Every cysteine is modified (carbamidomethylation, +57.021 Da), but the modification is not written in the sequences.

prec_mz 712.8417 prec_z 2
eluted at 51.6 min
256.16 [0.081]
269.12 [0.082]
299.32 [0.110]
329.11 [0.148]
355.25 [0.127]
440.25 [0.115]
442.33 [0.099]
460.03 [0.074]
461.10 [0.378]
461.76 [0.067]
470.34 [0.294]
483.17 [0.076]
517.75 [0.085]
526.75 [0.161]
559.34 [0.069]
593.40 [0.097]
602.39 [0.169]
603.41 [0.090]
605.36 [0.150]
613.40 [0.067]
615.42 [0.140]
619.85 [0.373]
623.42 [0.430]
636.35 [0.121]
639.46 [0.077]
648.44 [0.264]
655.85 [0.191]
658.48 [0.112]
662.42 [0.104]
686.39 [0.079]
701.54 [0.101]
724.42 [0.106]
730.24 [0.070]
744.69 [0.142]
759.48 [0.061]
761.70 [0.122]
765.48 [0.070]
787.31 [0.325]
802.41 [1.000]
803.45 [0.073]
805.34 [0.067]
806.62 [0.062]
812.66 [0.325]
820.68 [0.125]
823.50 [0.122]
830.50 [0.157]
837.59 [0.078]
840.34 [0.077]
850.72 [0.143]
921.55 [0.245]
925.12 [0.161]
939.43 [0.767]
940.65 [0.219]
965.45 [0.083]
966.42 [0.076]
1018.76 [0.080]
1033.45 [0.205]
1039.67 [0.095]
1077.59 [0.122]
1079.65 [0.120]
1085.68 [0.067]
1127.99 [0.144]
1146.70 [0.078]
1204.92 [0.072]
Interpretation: none found

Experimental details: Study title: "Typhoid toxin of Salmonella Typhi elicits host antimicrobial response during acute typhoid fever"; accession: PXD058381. This sample is of Homo sapiens origin. The sample: material: blood plasma, immunodepleted of 14 abundant proteins. The peptides come from proteins digested with trypsin. The fragmentation method was CID, and the measurements were made on LTQ Orbitrap Elite. MS2 resolution: low (0.5 m/z tolerance).